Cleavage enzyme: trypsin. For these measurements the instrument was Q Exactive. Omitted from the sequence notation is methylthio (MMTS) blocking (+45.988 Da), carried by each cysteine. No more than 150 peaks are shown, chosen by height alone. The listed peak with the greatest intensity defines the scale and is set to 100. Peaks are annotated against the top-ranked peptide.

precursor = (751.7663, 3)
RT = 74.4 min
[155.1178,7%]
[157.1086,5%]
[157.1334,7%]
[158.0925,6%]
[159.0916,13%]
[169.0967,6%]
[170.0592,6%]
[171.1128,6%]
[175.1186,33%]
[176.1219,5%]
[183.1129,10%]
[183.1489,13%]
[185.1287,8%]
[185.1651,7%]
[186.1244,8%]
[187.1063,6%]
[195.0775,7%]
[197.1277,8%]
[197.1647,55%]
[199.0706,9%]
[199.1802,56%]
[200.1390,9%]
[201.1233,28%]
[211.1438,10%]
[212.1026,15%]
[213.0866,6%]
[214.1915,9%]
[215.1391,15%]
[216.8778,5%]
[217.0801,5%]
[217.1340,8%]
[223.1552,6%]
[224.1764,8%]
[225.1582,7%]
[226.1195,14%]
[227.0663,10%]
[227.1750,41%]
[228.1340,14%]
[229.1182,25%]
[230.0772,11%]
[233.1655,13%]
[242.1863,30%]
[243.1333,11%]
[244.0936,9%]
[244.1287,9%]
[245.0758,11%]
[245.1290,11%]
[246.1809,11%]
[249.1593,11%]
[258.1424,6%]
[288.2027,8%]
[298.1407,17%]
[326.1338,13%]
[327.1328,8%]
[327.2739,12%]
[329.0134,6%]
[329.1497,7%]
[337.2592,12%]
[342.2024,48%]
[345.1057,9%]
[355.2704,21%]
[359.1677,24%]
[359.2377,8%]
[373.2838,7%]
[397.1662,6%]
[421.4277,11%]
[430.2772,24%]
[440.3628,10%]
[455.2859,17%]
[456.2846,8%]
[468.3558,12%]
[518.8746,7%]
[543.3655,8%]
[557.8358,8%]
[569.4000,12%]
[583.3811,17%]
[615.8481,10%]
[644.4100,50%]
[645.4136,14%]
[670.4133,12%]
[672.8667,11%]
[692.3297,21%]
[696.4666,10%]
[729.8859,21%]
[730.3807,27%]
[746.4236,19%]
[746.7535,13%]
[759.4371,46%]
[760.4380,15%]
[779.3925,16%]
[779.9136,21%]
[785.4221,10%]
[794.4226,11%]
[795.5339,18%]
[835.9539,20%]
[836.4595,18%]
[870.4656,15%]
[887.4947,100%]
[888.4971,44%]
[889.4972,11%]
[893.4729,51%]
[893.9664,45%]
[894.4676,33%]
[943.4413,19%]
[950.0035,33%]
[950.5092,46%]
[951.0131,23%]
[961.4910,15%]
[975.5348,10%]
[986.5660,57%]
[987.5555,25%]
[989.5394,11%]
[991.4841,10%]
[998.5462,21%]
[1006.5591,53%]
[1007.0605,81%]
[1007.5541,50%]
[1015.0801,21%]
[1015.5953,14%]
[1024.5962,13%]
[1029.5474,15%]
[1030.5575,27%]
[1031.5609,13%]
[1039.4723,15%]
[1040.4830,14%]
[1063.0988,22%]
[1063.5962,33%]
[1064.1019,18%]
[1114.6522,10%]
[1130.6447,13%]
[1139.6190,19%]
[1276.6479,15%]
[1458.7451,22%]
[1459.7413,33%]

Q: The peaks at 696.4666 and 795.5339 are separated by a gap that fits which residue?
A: Gap: 99.0673 | Match: valine (V) | Residue mass: 99.0684

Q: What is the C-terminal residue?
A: It is arginine (R).

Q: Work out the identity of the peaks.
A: 175.1186 [y1]; 288.2027 [y2]; 359.2377 [y3]; 430.2772 [y4]; 543.3655 [y5]; 644.4100 [y6]; 759.4371 [y7]; 887.4947 [y8]; 986.5660 [y9]; 1114.6522 [y10]; 557.8358 [y10^2+]; 672.8667 [y12^2+]; 1458.7451 [y13]; 729.8859 [y13^2+]; 835.9539 [y15^2+]; 893.4729 [y16^2+]; 950.0035 [y17^2+]; 1006.5591 [y18^2+]; 1063.0988 [y19^2+]; 242.1863 [b2]; 355.2704 [b3]; 468.3558 [b4]; 583.3811 [b5]; 696.4666 [b6]; 795.5339 [b7]; 455.2859 [b8^2+]; 1024.5962 [b9]; 1139.6190 [b10]; 157.1086 [y1-18]; 158.0925 [y1-17]; 870.4656 [y8-17]; 224.1764 [b2-18]; 225.1582 [b2-17]; 337.2592 [b3-18]; 214.1915 [a2]; 327.2739 [a3]; 440.3628 [a4]; 157.1334 [int LA-28]; 185.1287 [int LA]; 197.1277 [int TL-18]; 199.0706 [int DT-18]; 199.1802 [int IL-28]; 200.1390 [int VQ-28]; 201.1233 [int ID-28]; 215.1391 [int TL]; 217.0801 [int DT]; 227.1750 [int IL]; 228.1340 [int VQ]; 229.1182 [int ID]; 230.0772 [int ND]; 244.0936 [int QD]; 244.1287 [int DK]; 342.2024 [int LID]; 345.1057 [int NDD]; 176.1219 [y1 isotope]; 645.4136 [y6 isotope]; 730.3807 [y13^2+ isotope]; 760.4380 [y7 isotope]; 836.4595 [y15^2+ isotope]; 888.4971 [y8 isotope]; 889.4972 [y8 2nd isotope]; 893.9664 [y16^2+ isotope]; 894.4676 [y16^2+ 2nd isotope]; 950.5092 [y17^2+ isotope]; 951.0131 [y17^2+ 2nd isotope]; 1007.0605 [y18^2+ isotope]; 1007.5541 [y18^2+ 2nd isotope]; 1063.5962 [y19^2+ isotope]; 1064.1019 [y19^2+ 2nd isotope]; 1459.7413 [y13 isotope]

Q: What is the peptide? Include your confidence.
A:
1. KILIDLVNDDKVQDTLAALR: 99%

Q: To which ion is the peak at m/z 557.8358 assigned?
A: What appears at m/z 557.8358 is y10^2+, namely the last 10 residues (KVQDTLAALR), charge 2+.

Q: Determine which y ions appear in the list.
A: y1, y2, y3, y4, y5, y6, y7, y8, y9, y10, y12, y13, y15, y16, y17, y18 and y19.

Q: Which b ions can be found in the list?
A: b2, b3, b4, b5, b6, b7, b8, b9 and b10.

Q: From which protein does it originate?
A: Uncharacterized protein LOC103508016 (LOC103508016, A0A1S3CZ45), residues 68 to 87.